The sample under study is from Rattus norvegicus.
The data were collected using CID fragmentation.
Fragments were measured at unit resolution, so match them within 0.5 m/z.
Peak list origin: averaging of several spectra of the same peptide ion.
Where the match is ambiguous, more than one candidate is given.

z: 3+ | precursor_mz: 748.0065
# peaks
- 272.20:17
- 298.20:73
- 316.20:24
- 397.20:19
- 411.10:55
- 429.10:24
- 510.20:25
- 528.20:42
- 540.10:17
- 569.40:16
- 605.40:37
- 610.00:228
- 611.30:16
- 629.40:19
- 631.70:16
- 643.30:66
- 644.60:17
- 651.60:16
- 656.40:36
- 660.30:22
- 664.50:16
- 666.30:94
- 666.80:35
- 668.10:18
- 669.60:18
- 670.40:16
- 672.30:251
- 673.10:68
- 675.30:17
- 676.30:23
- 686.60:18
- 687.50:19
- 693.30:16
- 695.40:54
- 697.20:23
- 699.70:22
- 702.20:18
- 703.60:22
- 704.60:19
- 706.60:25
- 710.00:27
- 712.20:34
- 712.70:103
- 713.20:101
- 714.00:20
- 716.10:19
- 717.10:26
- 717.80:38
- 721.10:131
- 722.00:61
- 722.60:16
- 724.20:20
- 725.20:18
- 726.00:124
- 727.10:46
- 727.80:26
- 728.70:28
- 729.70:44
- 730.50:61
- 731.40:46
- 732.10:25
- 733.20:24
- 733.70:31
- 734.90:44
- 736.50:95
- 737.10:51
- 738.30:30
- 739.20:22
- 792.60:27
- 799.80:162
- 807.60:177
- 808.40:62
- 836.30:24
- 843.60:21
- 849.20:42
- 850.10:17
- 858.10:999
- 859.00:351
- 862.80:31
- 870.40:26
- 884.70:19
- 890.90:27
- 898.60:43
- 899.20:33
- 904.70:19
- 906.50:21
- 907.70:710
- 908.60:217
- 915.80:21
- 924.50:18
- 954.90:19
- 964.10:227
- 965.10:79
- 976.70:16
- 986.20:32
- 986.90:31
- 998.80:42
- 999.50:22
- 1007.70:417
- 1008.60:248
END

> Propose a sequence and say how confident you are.
DLSLVTDC[Carbamidomethyl]MEHALTSC[Carbamidomethyl]HPR - 99%

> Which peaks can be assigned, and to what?
316.20 [b3] | 429.10 [b4] | 528.20 [b5] | 656.40 [y5] | 666.30 [y17-H2O^3 or y17-NH3^3] | 672.30 [y17^3] | 807.60 [y13^2] | 858.10 [y14^2] | 870.40 [y7] | 907.70 [y15^2] | 964.10 [y16^2] | 1007.70 [y17^2]

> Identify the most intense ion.
That peak, m/z 858.10, is y14^2: the last 14 residues (TDCMEHALTSCHPR), charge 2+.